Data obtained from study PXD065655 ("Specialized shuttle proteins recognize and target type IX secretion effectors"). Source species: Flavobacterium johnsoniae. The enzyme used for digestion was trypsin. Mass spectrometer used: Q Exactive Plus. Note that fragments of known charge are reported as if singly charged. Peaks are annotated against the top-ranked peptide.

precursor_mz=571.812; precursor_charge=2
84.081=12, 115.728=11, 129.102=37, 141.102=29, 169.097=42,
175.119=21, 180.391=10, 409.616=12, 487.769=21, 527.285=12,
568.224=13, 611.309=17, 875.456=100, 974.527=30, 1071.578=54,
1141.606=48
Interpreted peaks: {"175.119": "y1", "875.456": "y7", "974.527": "y8", "487.769": "y8++", "1071.578": "y9", "169.097": "b2", "527.285": "y9-H2O++", "141.102": "a2", "84.081": "immonium K-NH3"}
Leading candidate: APVSENELKR (0.90)
Mods: none; Chemical formula: C48H83N15O17; Calculated mass: 1141.6091 Da; Matched intensity: 69%; Cleavages seen: 4 of 9; Neutral mass: 1141.609 Da; Residues whose order the peaks leave open: S4-K9